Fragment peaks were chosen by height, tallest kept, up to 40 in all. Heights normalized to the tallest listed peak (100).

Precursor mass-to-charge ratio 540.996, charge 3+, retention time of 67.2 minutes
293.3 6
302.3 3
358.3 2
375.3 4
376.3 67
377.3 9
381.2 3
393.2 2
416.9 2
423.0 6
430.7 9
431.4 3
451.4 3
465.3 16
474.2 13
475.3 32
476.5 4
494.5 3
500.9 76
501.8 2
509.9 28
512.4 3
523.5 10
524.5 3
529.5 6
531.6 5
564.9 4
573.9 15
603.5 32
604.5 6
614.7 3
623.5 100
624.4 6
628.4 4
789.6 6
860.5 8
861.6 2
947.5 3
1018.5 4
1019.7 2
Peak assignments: b10++ (623.5) | b8-H2O++ (500.9) | y1 (376.3) | y3 (603.5) | y2 (475.3) | b8++ (509.9) | b7-H2O++ (465.3) | b9++ (573.9) | b7++ or b2-H2O (474.2) | b6++ (430.7) | y1 iso1 (377.3) | b6 (860.5) | y3 iso1 (604.5) | b5 (789.6) | b8 (1018.5) | y2 iso1 (476.5) | b7 (947.5) | y5++ (381.2) | y3++ (302.3) | y6++ (416.9) | b6 iso1 (861.6) | b8 iso1 (1019.7) | y1-H2O (358.3) | b1 (393.2)
Interpretation: (+229.16)-YVSPIASAQVK(+229.16)
Chance of being right: 0.99
Runners-up: none
Mods: a TMT 6/10/11-plex tag on the N-terminus and a TMT 6/10/11-plex tag on K11; Theoretical neutral mass: 1619.9652 Da; Share of listed intensity explained: 86%; Bond coverage: 7 of 10

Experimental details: Sample: Synechococcus elongatus PCC 7942 = FACHB-805. The sample: strain: PCC 7942; time: dusk; extract: soluble supernatant fraction. The sample was digested using trypsin. Precursors were fragmented using CID; instrument: Orbitrap Fusion Lumos. MS2 resolution: low (0.5 m/z tolerance).